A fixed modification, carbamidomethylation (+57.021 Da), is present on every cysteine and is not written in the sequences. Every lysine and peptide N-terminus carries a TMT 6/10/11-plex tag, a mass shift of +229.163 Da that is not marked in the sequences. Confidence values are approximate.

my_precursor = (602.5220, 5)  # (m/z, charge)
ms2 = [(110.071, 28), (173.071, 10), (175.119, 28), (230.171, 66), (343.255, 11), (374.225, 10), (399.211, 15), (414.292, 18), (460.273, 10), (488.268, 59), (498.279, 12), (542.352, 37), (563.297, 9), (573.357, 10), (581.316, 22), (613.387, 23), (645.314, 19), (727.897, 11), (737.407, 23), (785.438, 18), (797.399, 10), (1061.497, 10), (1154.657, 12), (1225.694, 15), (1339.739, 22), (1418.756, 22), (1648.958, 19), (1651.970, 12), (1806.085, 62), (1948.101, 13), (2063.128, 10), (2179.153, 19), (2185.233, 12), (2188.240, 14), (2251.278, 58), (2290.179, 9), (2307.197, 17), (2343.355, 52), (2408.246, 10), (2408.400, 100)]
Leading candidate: SGNLTEDDKHNNAKYAVSMAR
Estimated confidence: 99%
Modifications: only the fixed ones
Molecular formula: C119[13C]12H213N34[15N]3O41S
Precursor error: -0.6 ppm
Explained intensity: 39%
Protein's organism: Homo sapiens
Precursor neutral mass: 3007.574 Da
Assigned peaks:
| m/z | ion |
|---|---|
| 110.071 | imm H |
| 175.119 | y1 |
| 230.171 | intact tag |
| 374.225 | b2 |
| 460.273 | a3 |
| 488.268 | b3 |
| 563.297 | y5 |
| 797.399 | y7 |
| 1061.497 | b8 |
| 1154.657 | y8 |
| 1225.694 | y9 |
| 1339.739 | y10 |
| 1418.756 | b9 |
| 1948.101 | y13 |
| 2063.128 | y14 |
| 2290.179 | y16-NH3 |
| 2307.197 | y16 |
| 2408.246 | y17 |

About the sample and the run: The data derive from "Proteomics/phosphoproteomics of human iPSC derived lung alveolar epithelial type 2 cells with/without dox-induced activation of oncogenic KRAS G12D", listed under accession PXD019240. Taxon: Homo sapiens. Sample details: strain: iPSC line with NKX2-1 GFP and SFTPC tdTomato reporters; material: iPSC-derived alveolar epithelial type 2 cells; genotype: doxycycline-inducible KRAS G12D in AAVS1; extract: whole proteome; tmt mix: doxycycline vs vehicle. Protease used: trypsin. For these measurements the instrument was Q Exactive HF-X. Peaks come from MaxQuant's processed lists, in which most multiply charged fragments are given as 1+.